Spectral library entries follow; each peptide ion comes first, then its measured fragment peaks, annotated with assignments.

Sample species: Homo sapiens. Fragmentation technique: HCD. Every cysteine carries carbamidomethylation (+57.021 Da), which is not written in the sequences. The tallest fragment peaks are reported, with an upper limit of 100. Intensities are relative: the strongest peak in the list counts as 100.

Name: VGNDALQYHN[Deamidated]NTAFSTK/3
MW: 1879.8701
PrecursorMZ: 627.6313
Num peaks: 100
110.07 4 imm. H
120.08 8 imm. F
129.10 29 a2
130.09 7 y1-NH3
136.08 10 imm. Y
143.12 2
147.11 13 y1
157.10 42 b2
169.10 6
171.11 2
172.07 2 int GN
175.12 2
184.07 2
185.13 2 int AL
187.07 2 int DA
202.08 3 int ND-CO
213.05 2
230.08 16 int ND
235.12 5
242.15 7 int LQ
248.16 15 y2
271.14 16 b3
287.10 12 int GND
292.13 2 int QY
294.18 13
300.16 6 int DAL
301.11 13
313.11 6
313.19 5 int ALQ
334.18 13
335.19 23 y3
341.11 16
341.15 6
358.14 6 int GNDA
368.16 6 b4-H2O
369.14 10 b4-NH3
386.17 21 b4
393.30 2
394.17 2
412.18 9
414.20 5 int NDAL
426.20 2
439.20 2 b5-H2O
440.18 10 b5-NH3
453.25 2
454.19 9
457.25 11
471.22 5
481.24 4
482.26 19 y4
505.98 2
510.74 8 y9(2+)
513.18 2
524.27 2
525.27 2
553.31 7
554.30 2
570.29 2 b6
582.26 4
592.27 17 y10(2+)
599.28 2
621.32 2
621.63 2 precursor-H2O(3+)
621.96 5 precursor-NH3(3+)
647.30 11 y11-H2O(2+)
647.79 15 y11-NH3(2+)
654.35 7 y6
656.30 11 y11(2+)
656.81 6
695.33 2
707.33 5
712.84 45 y12(2+)
723.37 2
739.36 2 y13-H2O(2+)
748.36 38 y13(2+)
761.38 2
762.34 2
768.39 13 y7
797.37 2 y14-NH3(2+)
805.88 29 y14(2+)
811.38 2
842.38 2
854.39 11 y15-NH3(2+)
862.90 49 y15(2+)
873.89 4
882.40 7 y16-H2O(2+)
882.90 22 y16-NH3(2+)
883.41 38 y8
891.41 100 y16(2+)
893.36 2
899.41 5
1015.44 2
1020.47 35 y9
1022.41 10
1183.54 22 y10
1294.57 6 y11-NH3
1295.59 2
1311.59 4 y11
1312.62 2
1425.69 2
ID confidence: 95%